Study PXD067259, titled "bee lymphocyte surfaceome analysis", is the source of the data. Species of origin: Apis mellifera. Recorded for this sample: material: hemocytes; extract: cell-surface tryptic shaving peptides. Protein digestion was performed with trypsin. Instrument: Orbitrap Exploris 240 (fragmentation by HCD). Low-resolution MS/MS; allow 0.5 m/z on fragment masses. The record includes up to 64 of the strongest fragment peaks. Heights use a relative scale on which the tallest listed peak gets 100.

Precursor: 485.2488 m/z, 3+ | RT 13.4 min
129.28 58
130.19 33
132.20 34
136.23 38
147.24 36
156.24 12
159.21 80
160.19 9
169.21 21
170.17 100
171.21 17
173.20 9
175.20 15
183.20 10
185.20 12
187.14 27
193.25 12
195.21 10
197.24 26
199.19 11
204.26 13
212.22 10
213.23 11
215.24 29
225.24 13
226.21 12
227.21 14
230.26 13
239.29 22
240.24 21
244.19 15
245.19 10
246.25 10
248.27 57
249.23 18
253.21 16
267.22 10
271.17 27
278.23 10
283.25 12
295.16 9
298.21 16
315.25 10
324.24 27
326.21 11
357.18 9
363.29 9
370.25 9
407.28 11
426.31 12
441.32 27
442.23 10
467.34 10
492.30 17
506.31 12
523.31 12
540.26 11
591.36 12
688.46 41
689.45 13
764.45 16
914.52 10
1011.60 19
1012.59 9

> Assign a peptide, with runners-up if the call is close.
WQKPPEPVEDTK
Confidence: firm, 99%
Next best: none

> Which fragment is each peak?
mz,ion
159.21,Imm-W
129.28,y1-H2O
248.27,y2
688.46,y6
147.24,y1
1011.60,y9
492.30,y4
298.21,b2-NH3
689.45,y6 13C
230.26,y2-H2O
426.31,b3-NH3
506.31,y9^2
523.31,b4-NH3
591.36,y5
914.52,y8
315.25,b2
1012.59,y9 13C
363.29,y3